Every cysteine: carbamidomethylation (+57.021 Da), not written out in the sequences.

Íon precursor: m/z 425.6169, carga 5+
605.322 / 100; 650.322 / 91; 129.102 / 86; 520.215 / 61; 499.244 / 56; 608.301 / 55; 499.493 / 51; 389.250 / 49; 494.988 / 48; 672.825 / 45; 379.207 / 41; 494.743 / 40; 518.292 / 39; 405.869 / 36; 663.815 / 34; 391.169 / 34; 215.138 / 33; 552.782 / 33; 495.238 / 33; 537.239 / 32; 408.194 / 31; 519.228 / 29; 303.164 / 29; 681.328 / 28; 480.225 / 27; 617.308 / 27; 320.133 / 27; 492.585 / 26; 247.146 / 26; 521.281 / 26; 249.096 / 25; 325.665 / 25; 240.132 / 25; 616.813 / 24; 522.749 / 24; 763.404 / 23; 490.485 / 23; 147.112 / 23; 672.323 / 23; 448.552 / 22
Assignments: 147.112 [y1]; 389.250 [y3]; 518.292 [y4]; 605.322 [y5]; 303.164 [y5++]; 552.782 [y9++]; 616.813 [y10++]; 681.328 [y11++]; 379.207 [b3]; 521.281 [b5]; 650.322 [b6]; 325.665 [b6++]; 763.404 [b7]; 129.102 [y1-H2O]; 480.225 [y8-NH3++]; 608.301 [y10-NH3++]; 672.323 [y11-H2O++]; 672.825 [y11-NH3++]; 408.194 [int QHAA]
Leading candidate: LQHAAELEQKQNESENKK [99%]
Modified residues: none; Molecular formula: C88H146N28O33; Monoisotopic mass: 2123.0607 Da; Precursor error: -5.9 ppm; Backbone bonds with an ion: 10 of 17; Source protein: Inositol 1,4,5-trisphosphate-gated calcium channel ITPR2 (ITPR2, Q14571); Location: 92-109; Protein's organism: Homo sapiens; Neutral mass: 2123.048 Da; Order not shown by the fragments: L1-H3, K10-E13, N16-K17

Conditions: Sample origin: Homo sapiens. Proteolytic enzyme: trypsin. Fragmented using HCD.